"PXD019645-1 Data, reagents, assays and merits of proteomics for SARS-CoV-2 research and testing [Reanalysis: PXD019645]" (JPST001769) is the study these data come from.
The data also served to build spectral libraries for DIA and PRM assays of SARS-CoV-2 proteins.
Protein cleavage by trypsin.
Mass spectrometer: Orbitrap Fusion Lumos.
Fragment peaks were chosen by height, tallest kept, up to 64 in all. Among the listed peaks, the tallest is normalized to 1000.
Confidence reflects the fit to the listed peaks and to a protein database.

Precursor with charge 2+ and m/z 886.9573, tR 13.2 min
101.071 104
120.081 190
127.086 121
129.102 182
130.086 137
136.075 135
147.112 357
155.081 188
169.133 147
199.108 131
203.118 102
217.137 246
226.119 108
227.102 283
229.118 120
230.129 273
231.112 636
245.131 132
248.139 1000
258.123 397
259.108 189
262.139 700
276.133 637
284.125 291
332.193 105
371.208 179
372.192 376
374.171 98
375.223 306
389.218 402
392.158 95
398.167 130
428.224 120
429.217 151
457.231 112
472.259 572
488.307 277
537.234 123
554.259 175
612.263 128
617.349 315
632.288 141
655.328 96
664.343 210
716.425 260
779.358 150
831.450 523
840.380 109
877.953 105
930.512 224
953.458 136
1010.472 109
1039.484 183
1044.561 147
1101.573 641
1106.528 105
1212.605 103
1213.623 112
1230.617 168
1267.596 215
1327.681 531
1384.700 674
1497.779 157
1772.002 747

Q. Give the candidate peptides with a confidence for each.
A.
#1 QFLGPEGNVDVELIDK	confident, 99%

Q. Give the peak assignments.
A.
  248.139 a2
  262.139 y2
  1384.700 y13
  1101.573 y10
  276.133 b2
  1327.681 y12
  831.450 y7
  389.218 b3
  258.123 b2-H2O
  372.192 b3-NH3
  147.112 y1
  617.349 y5
  375.223 y3
  284.125 internal-GPE
  227.102 internal-PE
  488.307 y4
  716.425 y6
  930.512 y8
  1267.596 b12-H2O
  664.343 y12^2+
  120.081 Imm-F
  259.108 b2-NH3
  155.081 internal-GP
  1039.484 b10-H2O
  129.102 y1-H2O
  371.208 b3-H2O
  1230.617 y11
  1497.779 y14
  429.217 b4-NH3
  1044.561 y9
  130.086 y1-NH3
  199.108 internal-PE-CO
  398.167 internal-PEGN
  612.263 internal-PEGNVD
  127.086 internal-GP-CO
  229.118 internal-VE
  428.224 b4-H2O
  457.231 internal-DVEL
  877.953 p-H2O^2+
  101.071 a1
  1212.605 y11-H2O
  655.328 y12-H2O^2+

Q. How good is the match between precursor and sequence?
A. The mass error is +0.5 ppm, as the calculated m/z is 886.9569.

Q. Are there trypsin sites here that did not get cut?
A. Count: 0.

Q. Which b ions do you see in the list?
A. b2 and b3.

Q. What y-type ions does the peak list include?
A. y1, y2, y3, y4, y5, y6, y7, y8, y9, y10, y11, y12, y13 and y14.